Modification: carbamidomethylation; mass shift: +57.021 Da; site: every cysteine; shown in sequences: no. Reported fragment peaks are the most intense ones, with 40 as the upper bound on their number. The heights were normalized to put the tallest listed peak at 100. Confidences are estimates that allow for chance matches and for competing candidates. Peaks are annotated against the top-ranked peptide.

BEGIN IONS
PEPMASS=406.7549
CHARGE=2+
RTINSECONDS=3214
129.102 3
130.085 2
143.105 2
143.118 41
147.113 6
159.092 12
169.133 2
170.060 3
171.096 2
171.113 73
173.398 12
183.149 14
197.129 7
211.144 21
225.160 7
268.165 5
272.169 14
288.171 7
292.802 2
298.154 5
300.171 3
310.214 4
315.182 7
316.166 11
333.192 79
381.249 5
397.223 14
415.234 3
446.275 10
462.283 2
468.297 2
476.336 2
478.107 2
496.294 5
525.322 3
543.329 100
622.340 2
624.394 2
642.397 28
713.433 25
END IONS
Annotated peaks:
147.113	y1
333.192	y2
446.275	y3
543.329	y4
272.169	y4²⁺
642.397	y5
713.433	y6
171.113	b2
129.102	y1-H2O
130.085	y1-NH3
315.182	y2-H2O
316.166	y2-NH3
525.322	y4-H2O
143.118	a2
169.133	internal VP-CO
183.149	internal PI-CO
197.129	internal VP
211.144	internal PI
268.165	internal AVP
300.171	internal IW
310.214	internal VPI
381.249	internal AVPI
397.223	internal PIW
496.294	internal VPIW
159.092	imm(W)
Proposed sequence: VAVPIWK (prob. 99%)
Molecular formula: C41H65N9O8
Error: -0.4 ppm
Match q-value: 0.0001
Protein's organism: Ferrimicrobium acidiphilum
Observed mass: 811.495 Da

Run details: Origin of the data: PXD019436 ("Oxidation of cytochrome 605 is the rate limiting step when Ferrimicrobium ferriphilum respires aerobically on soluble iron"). Sample organism: Ferrimicrobium acidiphilum DSM 19497. Conditions of this sample: run type: fraction series; strain: DSM 19497; material: cells; fraction: basic reverse phase fraction 12. Digest: trypsin. The spectra come from Orbitrap Fusion, and fragmentation was by HCD.